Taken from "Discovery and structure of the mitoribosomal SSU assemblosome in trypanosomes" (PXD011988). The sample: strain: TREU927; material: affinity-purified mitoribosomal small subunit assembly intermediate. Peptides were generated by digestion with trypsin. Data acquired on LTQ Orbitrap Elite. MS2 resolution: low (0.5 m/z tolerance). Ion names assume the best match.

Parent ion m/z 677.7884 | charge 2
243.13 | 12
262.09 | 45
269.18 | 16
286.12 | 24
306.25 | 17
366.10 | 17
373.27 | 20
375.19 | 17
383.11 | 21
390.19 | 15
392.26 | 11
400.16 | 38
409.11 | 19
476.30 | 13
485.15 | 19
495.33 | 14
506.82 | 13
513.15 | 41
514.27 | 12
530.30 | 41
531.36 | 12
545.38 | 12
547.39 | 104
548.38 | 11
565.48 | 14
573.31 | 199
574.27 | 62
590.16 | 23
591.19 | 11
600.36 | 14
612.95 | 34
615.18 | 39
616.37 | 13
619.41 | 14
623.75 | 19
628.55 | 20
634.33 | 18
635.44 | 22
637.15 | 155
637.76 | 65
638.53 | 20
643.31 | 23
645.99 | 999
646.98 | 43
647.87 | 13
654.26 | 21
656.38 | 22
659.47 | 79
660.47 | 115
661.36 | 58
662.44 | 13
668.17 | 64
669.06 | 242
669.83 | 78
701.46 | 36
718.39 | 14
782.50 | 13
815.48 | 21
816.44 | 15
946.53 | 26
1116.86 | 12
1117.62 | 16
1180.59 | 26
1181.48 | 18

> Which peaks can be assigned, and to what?
  573.31 y(4)
  701.46 y(5) +K
  815.48 y(6) +N
  946.53 y(7) +M
  547.39 y(8)^2 +M[Oxidation]
  262.09 b(2) +C[Carbamidomethyl]T
  654.26 b(5) +M[Oxidation]MN
  1180.59 b(9)
  637.15 b(5)-17
  669.06 precursor-18^2
  574.27 y(4) isotope
  1181.48 b(9) isotope

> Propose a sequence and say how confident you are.
1. C[Carbamidomethyl]TM[Oxidation]MNKPWDR (good, 90%)
2. C[Carbamidomethyl]TMM[Oxidation]NKPWDR (speculative, 5%)